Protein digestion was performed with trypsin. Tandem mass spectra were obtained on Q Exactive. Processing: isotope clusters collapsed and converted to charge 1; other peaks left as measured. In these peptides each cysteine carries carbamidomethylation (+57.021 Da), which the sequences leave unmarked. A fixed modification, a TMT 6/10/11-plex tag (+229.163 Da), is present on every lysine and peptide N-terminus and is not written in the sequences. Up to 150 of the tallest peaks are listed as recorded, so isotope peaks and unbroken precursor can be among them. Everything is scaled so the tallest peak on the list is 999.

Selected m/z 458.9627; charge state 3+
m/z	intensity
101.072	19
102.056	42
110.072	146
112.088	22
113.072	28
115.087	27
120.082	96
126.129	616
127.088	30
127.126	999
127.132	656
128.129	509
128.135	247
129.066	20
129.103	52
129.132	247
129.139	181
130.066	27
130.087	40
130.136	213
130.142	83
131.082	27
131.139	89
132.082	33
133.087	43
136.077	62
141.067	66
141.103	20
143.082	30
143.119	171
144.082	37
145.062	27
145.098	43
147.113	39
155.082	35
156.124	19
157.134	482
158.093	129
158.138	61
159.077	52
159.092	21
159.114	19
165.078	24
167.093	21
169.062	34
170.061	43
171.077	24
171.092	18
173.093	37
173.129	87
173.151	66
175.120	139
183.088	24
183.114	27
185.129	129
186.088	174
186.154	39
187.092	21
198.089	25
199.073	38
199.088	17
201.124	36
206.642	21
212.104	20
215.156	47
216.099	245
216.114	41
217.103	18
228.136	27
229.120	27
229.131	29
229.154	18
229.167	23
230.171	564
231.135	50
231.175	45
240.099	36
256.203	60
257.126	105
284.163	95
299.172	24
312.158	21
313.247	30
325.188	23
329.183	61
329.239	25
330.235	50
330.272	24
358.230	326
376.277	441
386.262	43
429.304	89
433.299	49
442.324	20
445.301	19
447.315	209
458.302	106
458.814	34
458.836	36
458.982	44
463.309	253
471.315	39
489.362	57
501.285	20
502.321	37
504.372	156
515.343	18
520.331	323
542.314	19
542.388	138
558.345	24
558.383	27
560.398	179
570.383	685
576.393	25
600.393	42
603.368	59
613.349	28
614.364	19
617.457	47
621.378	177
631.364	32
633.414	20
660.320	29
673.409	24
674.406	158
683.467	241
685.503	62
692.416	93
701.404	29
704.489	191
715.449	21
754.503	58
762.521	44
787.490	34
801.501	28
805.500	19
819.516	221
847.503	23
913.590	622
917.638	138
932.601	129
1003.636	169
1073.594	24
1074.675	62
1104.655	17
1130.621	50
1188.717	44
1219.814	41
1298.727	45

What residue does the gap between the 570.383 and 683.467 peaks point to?
The interval measures 113.084 and matches leucine or isoleucine (L/I), residue mass 113.084.

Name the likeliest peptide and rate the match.
QVIIATGSK
ID confidence: 99%

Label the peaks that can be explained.
imm Q 101.072; reporter ion 126.129; reporter ion 127.126; reporter ion 127.132; reporter ion 128.129; reporter ion 128.135; reporter ion 129.132; reporter ion 129.139; reporter ion 130.136; reporter ion 130.142; reporter ion 131.139; tag ion 230.171; tag ion isotope 231.175; a1 330.235; b1 358.230; y1 376.277; a2 429.304; y2-H2O 445.301; y2 463.309; y3-H2O 502.321; y3 520.331; a3 542.388; b3 570.383; y4-H2O 603.368; y4 621.378; y5-H2O 674.406; b4 683.467; y5 692.416; b5 754.503; y6-H2O 787.490; y6 805.500

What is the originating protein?
Dihydrolipoyl dehydrogenase (odhL, P52992), residues 147 to 155.

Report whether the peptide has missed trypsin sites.
Missed sites: 0.

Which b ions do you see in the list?
b1, b3, b4 and b5.